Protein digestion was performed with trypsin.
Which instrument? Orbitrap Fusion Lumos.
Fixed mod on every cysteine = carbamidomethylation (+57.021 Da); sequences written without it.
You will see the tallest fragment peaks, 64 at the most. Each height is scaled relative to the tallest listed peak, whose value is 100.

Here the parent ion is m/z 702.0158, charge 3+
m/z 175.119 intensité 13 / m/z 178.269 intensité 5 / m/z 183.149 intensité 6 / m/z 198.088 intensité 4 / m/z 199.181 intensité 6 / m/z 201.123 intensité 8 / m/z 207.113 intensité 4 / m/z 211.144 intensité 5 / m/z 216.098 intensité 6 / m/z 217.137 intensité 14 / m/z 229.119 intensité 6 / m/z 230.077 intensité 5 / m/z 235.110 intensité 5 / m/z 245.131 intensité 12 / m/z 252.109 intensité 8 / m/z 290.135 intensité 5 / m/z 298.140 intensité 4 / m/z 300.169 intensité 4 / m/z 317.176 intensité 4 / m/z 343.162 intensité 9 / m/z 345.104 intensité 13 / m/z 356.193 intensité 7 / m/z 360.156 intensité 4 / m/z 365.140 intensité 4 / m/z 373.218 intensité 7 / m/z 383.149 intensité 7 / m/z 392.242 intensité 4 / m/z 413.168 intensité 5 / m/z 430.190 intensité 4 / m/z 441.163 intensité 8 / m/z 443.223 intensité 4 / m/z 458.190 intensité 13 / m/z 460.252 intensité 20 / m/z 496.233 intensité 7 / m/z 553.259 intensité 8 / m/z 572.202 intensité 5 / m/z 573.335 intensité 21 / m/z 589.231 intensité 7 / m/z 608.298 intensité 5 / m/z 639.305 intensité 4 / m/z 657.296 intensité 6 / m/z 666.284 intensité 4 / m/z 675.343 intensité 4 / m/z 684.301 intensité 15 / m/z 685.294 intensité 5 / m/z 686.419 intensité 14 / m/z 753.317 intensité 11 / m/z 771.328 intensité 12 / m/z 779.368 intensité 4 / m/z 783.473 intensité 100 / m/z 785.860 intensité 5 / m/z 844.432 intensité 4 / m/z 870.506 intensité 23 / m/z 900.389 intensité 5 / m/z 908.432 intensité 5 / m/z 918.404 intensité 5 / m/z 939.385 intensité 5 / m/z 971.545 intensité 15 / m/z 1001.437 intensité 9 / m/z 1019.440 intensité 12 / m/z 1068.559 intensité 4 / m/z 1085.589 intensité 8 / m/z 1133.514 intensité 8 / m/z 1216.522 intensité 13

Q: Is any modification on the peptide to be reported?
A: No, none to report.

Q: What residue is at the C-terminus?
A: Arginine, R.

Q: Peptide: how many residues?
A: 19 residues in total.

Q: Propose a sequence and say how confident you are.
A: {"HNMLGMSFTNTSPLLSPTR": "almost certain"}

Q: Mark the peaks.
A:
175.119: y1
183.149: PL-CO internal
198.088: TN-H2O internal
201.123: LS internal
207.113: SF-CO internal
211.144: PL internal
216.098: TN internal
217.137: ML-CO internal
235.110: SF internal
245.131: ML internal
252.109: b2
356.193: y3-NH3
365.140: b3-H2O
373.218: y3
383.149: b3
392.242: y7(2+)
443.223: y4-NH3
460.252: y4
496.233: b4
553.259: b5
573.335: y5
666.284: b6-H2O
684.301: b6
686.419: y6
753.317: b7-H2O
771.328: b7
783.473: y7
870.506: y8
900.389: b8-H2O
918.404: b8
971.545: y9
1001.437: b9-H2O
1019.440: b9
1068.559: y10-NH3
1085.589: y10
1216.522: b11-H2O

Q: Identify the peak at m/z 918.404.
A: m/z 918.404 is b8: the first 8 residues (HNMLGMSF), charge 1+.

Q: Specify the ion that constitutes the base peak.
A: Peak m/z 783.473 -> y7: the last 7 residues (PLLSPTR), charge 1+.

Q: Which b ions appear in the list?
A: b2, b3, b4, b5, b6, b7, b8 and b9.